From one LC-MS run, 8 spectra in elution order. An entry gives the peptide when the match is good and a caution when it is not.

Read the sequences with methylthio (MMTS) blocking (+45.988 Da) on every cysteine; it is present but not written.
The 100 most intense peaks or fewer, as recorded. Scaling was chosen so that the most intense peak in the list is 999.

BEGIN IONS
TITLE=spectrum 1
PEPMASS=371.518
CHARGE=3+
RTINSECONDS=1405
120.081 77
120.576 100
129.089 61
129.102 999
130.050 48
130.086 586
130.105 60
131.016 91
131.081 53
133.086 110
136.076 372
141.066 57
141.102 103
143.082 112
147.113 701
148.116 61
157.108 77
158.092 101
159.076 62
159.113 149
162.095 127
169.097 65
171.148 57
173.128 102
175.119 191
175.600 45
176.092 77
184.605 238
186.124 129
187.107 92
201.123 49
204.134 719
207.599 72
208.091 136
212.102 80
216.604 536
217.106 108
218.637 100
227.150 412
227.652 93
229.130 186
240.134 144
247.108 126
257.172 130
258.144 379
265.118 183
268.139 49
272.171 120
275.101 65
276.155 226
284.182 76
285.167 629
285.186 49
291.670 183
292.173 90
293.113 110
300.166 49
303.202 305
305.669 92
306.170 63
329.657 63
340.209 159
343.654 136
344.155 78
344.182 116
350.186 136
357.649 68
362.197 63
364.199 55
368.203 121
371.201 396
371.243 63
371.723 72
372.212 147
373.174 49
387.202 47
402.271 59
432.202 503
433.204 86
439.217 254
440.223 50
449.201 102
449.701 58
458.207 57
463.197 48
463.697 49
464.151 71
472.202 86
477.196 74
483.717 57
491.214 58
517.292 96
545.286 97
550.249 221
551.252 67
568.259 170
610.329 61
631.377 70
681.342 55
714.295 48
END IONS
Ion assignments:
y1-H2O	129.102
y1-NH3	130.086
y1-H2O 13C	130.105
imm Y	136.076
y1	147.113
y1 13C	148.116
b3-H2O²⁺	207.599
b3-NH3²⁺	208.091
b3²⁺	216.604
b3²⁺ 13C	217.106
a2	257.172
y2-H2O	258.144
b2-NH3	268.139
y2	276.155
b2	285.167
p-CH4SO³⁺	350.186
b3-CH4SO	368.203
b3	432.202
b3 13C	433.204
y3	439.217
y3 13C	440.223
b7²⁺	483.717
a4	517.292
b4	545.286
y4-H2O	550.249
y4-H2O 13C	551.252
y4	568.259
b5-CH4SO	610.329
y5	681.342
Suggested sequence: RQM[Oxidation]LEYEK, near certain
Chemical formula: C47H77N13O16S | Calculated monoisotopic mass: 1111.5332 Da

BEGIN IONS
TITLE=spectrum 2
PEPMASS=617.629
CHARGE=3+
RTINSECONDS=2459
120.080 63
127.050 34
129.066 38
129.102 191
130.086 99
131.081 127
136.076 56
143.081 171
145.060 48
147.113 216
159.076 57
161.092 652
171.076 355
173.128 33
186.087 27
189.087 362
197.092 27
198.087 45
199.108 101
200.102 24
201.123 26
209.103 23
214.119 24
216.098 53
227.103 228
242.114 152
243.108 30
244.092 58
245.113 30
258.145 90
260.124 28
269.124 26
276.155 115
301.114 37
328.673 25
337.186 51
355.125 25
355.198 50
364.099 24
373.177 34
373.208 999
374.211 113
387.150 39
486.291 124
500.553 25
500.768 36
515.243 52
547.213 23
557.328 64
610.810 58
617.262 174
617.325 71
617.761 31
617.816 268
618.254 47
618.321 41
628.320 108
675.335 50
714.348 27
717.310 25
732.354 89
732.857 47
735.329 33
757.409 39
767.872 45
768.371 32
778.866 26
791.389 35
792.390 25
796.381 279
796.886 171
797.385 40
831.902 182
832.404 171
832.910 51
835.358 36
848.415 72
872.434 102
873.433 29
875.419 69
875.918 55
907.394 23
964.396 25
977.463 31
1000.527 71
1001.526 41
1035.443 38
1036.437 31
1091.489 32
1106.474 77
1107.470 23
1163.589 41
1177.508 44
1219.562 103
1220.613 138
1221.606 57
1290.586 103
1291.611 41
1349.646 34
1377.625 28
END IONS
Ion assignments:
int. AG	129.066
y1-H2O	129.102
y1-NH3	130.086
int. SA-CO	131.081
imm Y	136.076
int. AA	143.081
y1	147.113
int. SA	159.076
a2	161.092
b2-H2O	171.076
int. AN	186.087
b2	189.087
int. SAG-H2O	198.087
int. PE-CO	199.108
int. AGA	200.102
int. SAG	216.098
int. PE	227.103
b3-H2O	242.114
int. GAN	243.108
int. NE	244.092
y2-H2O	258.145
b3	260.124
y2	276.155
int. NEG	301.114
y3-H2O	355.198
y3	373.208
y3 13C	374.211
int. DEAA	387.150
y4	486.291
y9²⁺	500.768
y5	557.328
y11²⁺	610.810
y12²⁺	675.335
y13²⁺	732.354
y13²⁺ 13C	732.857
y7	757.409
y14²⁺	767.872
y14²⁺ 13C	768.371
y15²⁺	796.381
y15²⁺ 13C	796.886
y15²⁺ 13C2	797.385
y16²⁺	831.902
y16²⁺ 13C	832.404
y16²⁺ 13C2	832.910
y8	872.434
y8 13C	873.433
y17²⁺	875.419
y17²⁺ 13C	875.918
y9	1000.527
y9 13C	1001.526
y10	1163.589
y11	1220.613
y11 13C	1221.606
y12	1349.646
Suggested sequence: TSAGANEGYKDEAALPEK, near certain
Chemical formula: C78H123N21O31 | Calculated monoisotopic mass: 1849.8694 Da

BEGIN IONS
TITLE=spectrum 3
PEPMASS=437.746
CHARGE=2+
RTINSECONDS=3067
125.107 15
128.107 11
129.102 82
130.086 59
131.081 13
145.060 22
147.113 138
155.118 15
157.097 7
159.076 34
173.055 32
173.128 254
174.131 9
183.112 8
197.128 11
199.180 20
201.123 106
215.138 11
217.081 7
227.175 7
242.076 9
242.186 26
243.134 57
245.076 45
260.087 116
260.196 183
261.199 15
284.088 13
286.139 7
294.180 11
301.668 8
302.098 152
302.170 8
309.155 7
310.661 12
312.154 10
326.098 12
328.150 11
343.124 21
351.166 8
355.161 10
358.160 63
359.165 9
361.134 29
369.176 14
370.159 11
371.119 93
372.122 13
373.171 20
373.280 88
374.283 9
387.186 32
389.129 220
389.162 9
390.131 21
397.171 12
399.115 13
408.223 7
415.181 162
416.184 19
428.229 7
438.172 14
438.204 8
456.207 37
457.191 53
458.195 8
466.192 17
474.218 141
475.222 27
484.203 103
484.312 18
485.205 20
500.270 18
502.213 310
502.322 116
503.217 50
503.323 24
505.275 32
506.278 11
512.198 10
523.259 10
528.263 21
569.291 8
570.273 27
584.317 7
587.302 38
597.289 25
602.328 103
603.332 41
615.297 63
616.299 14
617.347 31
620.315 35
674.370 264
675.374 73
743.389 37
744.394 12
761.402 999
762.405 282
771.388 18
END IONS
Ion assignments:
y1-H2O	129.102
y1-NH3	130.086
int. SG	145.060
y1	147.113
int. GD	173.055
a2	173.128
a2 13C	174.131
b2-H2O	183.112
int. LI-CO	199.180
b2	201.123
int. EL-CO	215.138
int. DE-CO	217.081
int. LI	227.175
int. SGD-H2O	242.076
y2-H2O	242.186
int. EL	243.134
int. DE	245.076
int. SGD	260.087
y2	260.196
y2 13C	261.199
int. GDE-H2O	284.088
int. GDE	302.098
b4-H2O	355.161
int. DEL	358.160
int. DEL 13C	359.165
b4	373.171
y3	373.280
y3 13C	374.283
int. SGDE	389.129
int. SGDE 13C	390.131
int. GDEL	415.181
int. GDEL 13C	416.184
a5	474.218
a5 13C	475.222
b5-H2O	484.203
y4-H2O	484.312
b5-H2O 13C	485.205
b5	502.213
y4	502.322
b5 13C	503.217
y4 13C	503.323
a6	587.302
b6-H2O	597.289
b6	615.297
b6 13C	616.299
y5	617.347
y6	674.370
y6 13C	675.374
y7-H2O	743.389
y7-H2O 13C	744.394
y7	761.402
y7 13C	762.405
Suggested sequence: ISGDELIK, near certain
Chemical formula: C38H67N9O14 | Calculated monoisotopic mass: 873.4807 Da

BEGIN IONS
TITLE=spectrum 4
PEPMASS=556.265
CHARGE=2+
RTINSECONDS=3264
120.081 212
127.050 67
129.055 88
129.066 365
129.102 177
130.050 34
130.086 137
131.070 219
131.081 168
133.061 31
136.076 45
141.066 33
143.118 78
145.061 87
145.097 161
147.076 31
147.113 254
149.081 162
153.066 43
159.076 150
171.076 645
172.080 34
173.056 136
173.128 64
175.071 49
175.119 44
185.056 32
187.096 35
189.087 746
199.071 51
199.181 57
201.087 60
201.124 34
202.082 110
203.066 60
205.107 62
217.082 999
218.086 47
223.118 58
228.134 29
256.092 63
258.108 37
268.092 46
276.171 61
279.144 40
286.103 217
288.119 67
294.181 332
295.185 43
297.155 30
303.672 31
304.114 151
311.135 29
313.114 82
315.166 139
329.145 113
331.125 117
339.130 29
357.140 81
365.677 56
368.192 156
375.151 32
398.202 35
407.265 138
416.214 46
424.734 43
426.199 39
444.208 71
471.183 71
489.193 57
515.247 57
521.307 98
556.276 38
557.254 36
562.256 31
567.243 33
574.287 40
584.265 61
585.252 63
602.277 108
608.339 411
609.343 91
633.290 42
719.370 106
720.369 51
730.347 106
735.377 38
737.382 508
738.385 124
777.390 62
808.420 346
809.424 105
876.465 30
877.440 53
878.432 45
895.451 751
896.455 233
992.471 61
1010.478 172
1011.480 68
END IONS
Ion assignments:
imm F	120.081
y1-H2O	129.102
y1-NH3	130.086
int. SA-CO	131.081
int. SA-H2O	141.066
y1	147.113
int. SA	159.076
int. DS-CO	175.071
int. DS-H2O	185.056
a2	189.087
b2-H2O	199.071
int. AE	201.087
int. SN	202.082
int. DS	203.066
b2	217.082
b2 13C	218.086
int. NL	228.134
y2-H2O	276.171
b3-H2O	286.103
int. SAE	288.119
y2	294.181
y2 13C	295.185
int. SNL-H2O	297.155
b3	304.114
int. ESN-H2O	313.114
int. SNL	315.166
int. ESN	331.125
b4-H2O	357.140
b4	375.151
y3	407.265
int. ESNL	444.208
y4	521.307
y5	608.339
y5 13C	609.343
y6-H2O	719.370
y6-H2O 13C	720.369
y6	737.382
y6 13C	738.385
y7	808.420
y7 13C	809.424
y8-H2O	877.440
y8-NH3	878.432
y8	895.451
y8 13C	896.455
y9-H2O	992.471
y9	1010.478
y9 13C	1011.480
Suggested sequence: TDSAESNLFK, near certain
Chemical formula: C47H74N12O19 | Calculated monoisotopic mass: 1110.5193 Da

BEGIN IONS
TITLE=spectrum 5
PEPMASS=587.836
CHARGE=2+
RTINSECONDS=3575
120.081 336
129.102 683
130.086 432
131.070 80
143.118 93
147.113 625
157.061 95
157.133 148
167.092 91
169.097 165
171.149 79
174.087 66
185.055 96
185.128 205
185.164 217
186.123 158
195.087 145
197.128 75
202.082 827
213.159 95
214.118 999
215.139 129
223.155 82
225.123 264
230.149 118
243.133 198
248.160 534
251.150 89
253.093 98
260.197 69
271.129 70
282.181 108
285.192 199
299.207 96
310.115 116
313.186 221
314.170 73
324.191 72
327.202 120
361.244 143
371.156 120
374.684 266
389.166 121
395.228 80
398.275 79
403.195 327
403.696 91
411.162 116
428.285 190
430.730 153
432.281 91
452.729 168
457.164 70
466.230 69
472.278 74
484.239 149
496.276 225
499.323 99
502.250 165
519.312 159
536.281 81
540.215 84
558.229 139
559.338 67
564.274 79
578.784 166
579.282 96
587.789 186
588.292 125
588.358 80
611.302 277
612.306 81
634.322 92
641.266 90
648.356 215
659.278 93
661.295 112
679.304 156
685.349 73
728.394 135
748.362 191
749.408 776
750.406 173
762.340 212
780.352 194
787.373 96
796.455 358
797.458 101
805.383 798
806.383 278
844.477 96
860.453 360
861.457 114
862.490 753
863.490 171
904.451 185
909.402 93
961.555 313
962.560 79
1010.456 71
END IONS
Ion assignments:
y1-H2O	129.102
y1-NH3	130.086
y1	147.113
a3	186.123
b3	214.118
y2-H2O	230.149
y2	248.160
a4	285.192
b4	313.186
y3	361.244
int. TESA	389.166
y4	432.281
y9-H2O²⁺	472.278
y5	519.312
y6	648.356
y7	749.408
y7 13C	750.406
y8-H2O	844.477
y8	862.490
y8 13C	863.490
y9	961.555
y9 13C	962.560
Suggested sequence: GGVVLTESAITK, near certain
Chemical formula: C51H91N13O18 | Calculated monoisotopic mass: 1173.6605 Da

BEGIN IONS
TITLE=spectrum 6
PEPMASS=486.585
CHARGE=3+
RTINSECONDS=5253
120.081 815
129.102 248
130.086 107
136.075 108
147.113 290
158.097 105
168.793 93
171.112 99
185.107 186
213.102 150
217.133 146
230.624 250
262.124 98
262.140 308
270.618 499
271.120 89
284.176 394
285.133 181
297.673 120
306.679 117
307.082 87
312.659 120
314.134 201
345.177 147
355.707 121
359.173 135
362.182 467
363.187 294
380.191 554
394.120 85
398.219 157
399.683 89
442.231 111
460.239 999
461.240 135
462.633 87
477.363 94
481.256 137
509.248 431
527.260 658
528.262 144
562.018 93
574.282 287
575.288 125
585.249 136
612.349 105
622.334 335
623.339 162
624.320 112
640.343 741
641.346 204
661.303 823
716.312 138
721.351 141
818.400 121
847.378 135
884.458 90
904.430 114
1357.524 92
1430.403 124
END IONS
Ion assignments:
imm F	120.081
y1-H2O	129.102
y1-NH3	130.086
y1	147.113
y4²⁺	230.624
y2	262.140
int. HF	285.133
int. PTD	314.134
y3-H2O	345.177
int. PFN	359.173
b3-H2O	362.182
b3	380.191
int. IHF	398.219
y4-H2O	442.231
y4	460.239
y4 13C	461.240
b4-H2O	509.248
b4	527.260
b4 13C	528.262
y5	574.282
y5 13C	575.288
a5	612.349
b5-H2O	622.334
b5-H2O 13C	623.339
b5	640.343
b5 13C	641.346
y6	721.351
y7	818.400
b7	884.458
Suggested sequence: EIHFLPFNPTDK, likely or ELHFLPFNPTDK, long shot
Mass alone cannot separate the I and L versions.

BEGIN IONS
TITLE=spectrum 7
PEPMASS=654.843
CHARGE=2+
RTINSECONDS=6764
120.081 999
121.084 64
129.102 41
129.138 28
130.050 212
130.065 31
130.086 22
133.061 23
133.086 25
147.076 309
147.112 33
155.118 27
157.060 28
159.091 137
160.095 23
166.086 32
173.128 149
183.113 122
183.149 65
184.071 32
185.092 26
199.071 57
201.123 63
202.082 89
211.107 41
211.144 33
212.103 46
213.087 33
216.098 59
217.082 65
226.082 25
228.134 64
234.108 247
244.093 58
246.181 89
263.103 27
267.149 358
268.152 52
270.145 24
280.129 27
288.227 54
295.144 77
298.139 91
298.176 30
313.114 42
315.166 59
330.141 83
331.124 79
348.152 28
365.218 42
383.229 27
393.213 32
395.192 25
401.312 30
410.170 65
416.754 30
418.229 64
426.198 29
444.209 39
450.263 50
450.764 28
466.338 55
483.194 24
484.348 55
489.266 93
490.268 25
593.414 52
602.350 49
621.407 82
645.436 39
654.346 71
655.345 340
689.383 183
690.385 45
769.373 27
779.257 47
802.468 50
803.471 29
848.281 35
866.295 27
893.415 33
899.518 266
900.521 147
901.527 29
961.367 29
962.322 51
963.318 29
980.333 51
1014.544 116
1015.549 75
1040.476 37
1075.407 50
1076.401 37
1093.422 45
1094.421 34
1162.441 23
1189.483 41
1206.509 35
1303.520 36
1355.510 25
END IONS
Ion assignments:
imm F	120.081
imm F 13C	121.084
y1-H2O	129.102
y1-NH3	130.086
y1	147.112
int. AGD	244.093
y2	246.181
a2	267.149
a2 13C	268.152
b2	295.144
int. PLS	298.176
b3	410.170
y4	418.229
y9²⁺	450.263
y9²⁺ 13C	450.764
y5	489.266
y5 13C	490.268
y6	602.350
y7	689.383
y7 13C	690.385
y8	802.468
y8 13C	803.471
y9	899.518
y9 13C	900.521
y9 13C2	901.527
y10	1014.544
y10 13C	1015.549
Suggested sequence: FFDPLSLAGDVK, near certain
Chemical formula: C62H93N13O18 | Calculated monoisotopic mass: 1307.6762 Da

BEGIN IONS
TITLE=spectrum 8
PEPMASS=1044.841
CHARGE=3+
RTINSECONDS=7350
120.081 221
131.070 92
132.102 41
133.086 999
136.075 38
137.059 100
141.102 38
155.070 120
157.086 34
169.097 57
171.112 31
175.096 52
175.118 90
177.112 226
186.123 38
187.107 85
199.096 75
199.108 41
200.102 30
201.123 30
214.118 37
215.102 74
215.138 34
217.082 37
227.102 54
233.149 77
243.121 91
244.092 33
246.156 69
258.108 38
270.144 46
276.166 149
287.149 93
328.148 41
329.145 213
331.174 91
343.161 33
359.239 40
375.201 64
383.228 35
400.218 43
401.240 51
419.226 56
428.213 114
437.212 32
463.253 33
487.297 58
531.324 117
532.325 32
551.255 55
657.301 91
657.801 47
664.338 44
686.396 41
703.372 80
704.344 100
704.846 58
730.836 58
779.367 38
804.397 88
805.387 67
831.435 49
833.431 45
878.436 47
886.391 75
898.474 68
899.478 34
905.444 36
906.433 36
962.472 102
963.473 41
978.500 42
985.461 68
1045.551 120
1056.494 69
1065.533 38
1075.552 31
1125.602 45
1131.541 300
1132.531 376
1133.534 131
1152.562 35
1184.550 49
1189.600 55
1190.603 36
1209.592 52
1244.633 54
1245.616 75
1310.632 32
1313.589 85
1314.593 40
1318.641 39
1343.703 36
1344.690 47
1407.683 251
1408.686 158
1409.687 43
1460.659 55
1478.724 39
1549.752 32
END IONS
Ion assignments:
imm F	120.081
imm Y	136.075
y1	175.118
y2	276.166
int. PET	328.148
int. AQE	329.145
int. GDVA	343.161
int. VAQE	428.213
b12²⁺	657.301
b12²⁺ 13C	657.801
b13²⁺	730.836
y7	804.397
b8	886.391
y8	905.444
b9	985.461
b10	1056.494
y19-H2O²⁺	1065.533
y10	1131.541
b11	1184.550
y11	1244.633
b12	1313.589
b12 13C	1314.593
y12	1343.703
b13	1460.659
Suggested sequence: LRVDDDGDVAQEFLSEVIPETPGPYNTR, near certain
Chemical formula: C136H210N36O49 | Calculated monoisotopic mass: 3131.5047 Da

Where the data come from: The sample comes from Marchantia polymorpha. Proteins were subjected to digestion with trypsin. Acquired on Orbitrap Exploris 480 with HCD.